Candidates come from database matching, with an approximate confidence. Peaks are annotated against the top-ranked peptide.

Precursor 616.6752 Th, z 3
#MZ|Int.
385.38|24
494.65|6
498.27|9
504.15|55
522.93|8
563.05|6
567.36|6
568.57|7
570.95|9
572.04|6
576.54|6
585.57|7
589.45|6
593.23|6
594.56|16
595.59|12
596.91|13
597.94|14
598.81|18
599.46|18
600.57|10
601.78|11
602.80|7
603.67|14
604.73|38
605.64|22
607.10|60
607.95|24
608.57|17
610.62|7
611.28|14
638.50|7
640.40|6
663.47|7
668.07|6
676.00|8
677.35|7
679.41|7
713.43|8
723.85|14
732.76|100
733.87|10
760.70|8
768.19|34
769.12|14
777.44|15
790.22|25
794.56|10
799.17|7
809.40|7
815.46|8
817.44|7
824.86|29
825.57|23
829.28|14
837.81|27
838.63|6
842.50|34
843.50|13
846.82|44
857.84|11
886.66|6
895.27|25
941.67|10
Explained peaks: 732.76 y12++, 504.15 y8++, 846.82 y14++, 842.50 b7, 790.22 y13++, 385.38 b3, 777.44 y6-NH3, 843.50 b7 isotope, 941.67 b8, 794.56 y6, 498.27 b4, 713.43 b6, 676.00 y11++, 593.23 y4, 567.36 b5-H2O
Proposed sequence: RIDLSQEVLNSVYRR
Estimated probability: 99%
Next best: none
Elemental formula: C79H134N26O25
Calculated mass: 1847.0013 Da
Precursor error: +1.3 ppm
Explained intensity: 35%
Bonds covered: 9 of 14
Measured neutral mass: 1847.004 Da
Order not shown by the fragments: S5-Q6, N10-S11, V12-R15

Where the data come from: The study's record names Bathymodiolus thermophilus and Bathymodiolus azoricus. Experimental condition: material: gill tissue. The proteins had been digested by trypsin. Low-resolution MS/MS; allow 0.5 m/z on fragment masses.